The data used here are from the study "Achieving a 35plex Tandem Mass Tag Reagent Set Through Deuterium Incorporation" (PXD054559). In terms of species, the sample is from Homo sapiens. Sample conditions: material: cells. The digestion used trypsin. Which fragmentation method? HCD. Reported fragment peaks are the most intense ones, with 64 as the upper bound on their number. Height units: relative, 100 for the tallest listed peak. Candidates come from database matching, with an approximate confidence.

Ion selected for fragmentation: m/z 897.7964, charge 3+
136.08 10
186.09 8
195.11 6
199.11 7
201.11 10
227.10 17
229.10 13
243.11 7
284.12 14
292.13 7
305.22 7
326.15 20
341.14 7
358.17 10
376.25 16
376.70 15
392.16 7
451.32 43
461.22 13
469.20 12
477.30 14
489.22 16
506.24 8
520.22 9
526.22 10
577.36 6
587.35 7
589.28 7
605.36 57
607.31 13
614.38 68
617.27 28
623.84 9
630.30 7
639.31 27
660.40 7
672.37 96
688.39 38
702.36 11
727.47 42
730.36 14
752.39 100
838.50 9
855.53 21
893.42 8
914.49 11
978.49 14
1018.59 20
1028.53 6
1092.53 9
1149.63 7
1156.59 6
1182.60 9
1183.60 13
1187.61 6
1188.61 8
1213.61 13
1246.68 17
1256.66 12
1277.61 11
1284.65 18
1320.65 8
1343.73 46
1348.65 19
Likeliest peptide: [TMTpro]-ATQM[Oxidation]PEGGQGAPPMYQLYK[TMTpro]
Conf.: 99%
Next best: none found
Calculated monoisotopic mass: 2690.3693 Da
Error: -0.7 ppm
Explained intensity: 85%
Bonds covered: 15 of 18
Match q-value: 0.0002
Measured neutral mass: 2690.367 Da
Order not shown by the fragments: P5-E6, Q9-G10
Marked peaks:
136.08 10 immonium Y
186.09 8 internal-GQ
195.11 6 internal-PP
199.11 7 internal-PE-CO
201.11 10 internal-PM-CO
227.10 17 internal-PE
229.10 13 internal-PM
243.11 7 internal-GGQ
284.12 14 internal-PEG
292.13 7 internal-YQ
305.22 7 intact tag
326.15 20 internal-PPM
341.14 7 internal-PEGG
358.17 10 none
376.25 16 b1
376.70 15 none
392.16 7 internal-PMY
451.32 43 y1
461.22 13 none
469.20 12 internal-PEGGQ
477.30 14 b2
489.22 16 internal-PPMY
506.24 8 none
520.22 9 internal-PMYQ
526.22 10 internal-PEGGQG
577.36 6 a3
587.35 7 b3-H2O
589.28 7 none
605.36 57 b3
607.31 13 none
614.38 68 y2
617.27 28 internal-PPMYQ
623.84 9 y7^2
630.30 7 none
639.31 27 none
660.40 7 none
672.37 96 y8^2
688.39 38 b4-CH4SO
702.36 11 none
727.47 42 y3
730.36 14 internal-PPMYQL
752.39 100 b4
838.50 9 y4-NH3
855.53 21 y4
893.42 8 none
914.49 11 b6-CH4SO
978.49 14 b6
1018.59 20 y5
1028.53 6 b8-CH4SO
1092.53 9 b8
1149.63 7 y6
1156.59 6 b9-CH4SO
1182.60 9 none
1183.60 13 none
1187.61 6 none
1188.61 8 none
1213.61 13 b10-CH4SO
1246.68 17 y7
1256.66 12 none
1277.61 11 b10
1284.65 18 b11-CH4SO
1320.65 8 a11
1343.73 46 y8
1348.65 19 b11